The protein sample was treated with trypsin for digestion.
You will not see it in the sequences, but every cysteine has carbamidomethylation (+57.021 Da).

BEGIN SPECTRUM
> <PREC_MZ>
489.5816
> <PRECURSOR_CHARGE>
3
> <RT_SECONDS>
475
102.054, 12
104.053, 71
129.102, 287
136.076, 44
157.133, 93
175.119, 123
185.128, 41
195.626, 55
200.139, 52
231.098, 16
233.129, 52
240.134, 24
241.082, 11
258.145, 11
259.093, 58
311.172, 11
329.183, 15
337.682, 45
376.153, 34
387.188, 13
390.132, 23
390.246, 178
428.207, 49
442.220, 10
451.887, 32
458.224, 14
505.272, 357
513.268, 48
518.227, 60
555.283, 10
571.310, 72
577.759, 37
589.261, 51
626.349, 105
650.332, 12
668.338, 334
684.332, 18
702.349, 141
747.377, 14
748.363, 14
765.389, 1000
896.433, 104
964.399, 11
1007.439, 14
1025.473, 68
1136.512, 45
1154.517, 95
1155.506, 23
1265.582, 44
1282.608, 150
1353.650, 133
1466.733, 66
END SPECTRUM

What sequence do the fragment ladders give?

For the precursor at m/z 489.5816 in charge state 3+, the neutral mass is 1465.723 Da.

y ladder from the C-terminus, baseline water + proton = 19.018:
y1 175.119: +156.101 = R
y3 390.246: +215.127 = maybe K + S; order not shown
y4 505.272: +115.026 = D
y5 668.338: +163.066 = Y
y6 765.389: +97.051 = P
y7 896.433: +131.044 = M
y8 1025.473: +129.040 = E
y9 1154.517: +129.044 = E
y10 1282.608: +128.091 = K
y11 1353.650: +71.042 = A
Remaining mass between the last y ion and MH+: 113.08 = L/I

b ladder (N-terminus first), start = proton (1.007):
b2 185.128: +184.121 = maybe A + L/I; order not shown
b? 571.310: +386.182 = unidentified residues
b? 702.349: +131.039 = M

Partial sequence: LAKEEMPYD<215.127>R. Each L may be isoleucine.

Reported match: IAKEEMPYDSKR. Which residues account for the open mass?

- SK: calculated 215.127, observed 215.127
The peptide's calculated mass is 1465.724 Da.

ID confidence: 0.99
Ion assignments:
  175.119 y1
  390.246 y3
  195.626 y3++
  505.272 y4
  668.338 y5
  765.389 y6
  896.433 y7
  1025.473 y8
  1154.517 y9
  577.759 y9++
  1282.608 y10
  428.207 y10+++
  1353.650 y11
  451.887 y11+++
  185.128 b2
  571.310 b5
  702.349 b6
  650.332 y5-H2O
  747.377 y6-H2O
  748.363 y6-NH3
  1136.512 y9-H2O
  1265.582 y10-NH3
  684.332 b6-H2O
  157.133 a2
  1466.733 precursor
  200.139 AK internal
  231.098 EE-CO internal
  240.134 KE-H2O internal
  241.082 EE-H2O internal
  258.145 KE internal
  259.093 EE internal
  311.172 AKE-H2O internal
  329.183 AKE internal
  376.153 PYD internal
  387.188 KEE internal
  390.132 EEM internal
  458.224 AKEE internal
  518.227 KEEM internal
  102.054 immonium E
  104.053 immonium M
  136.076 immonium Y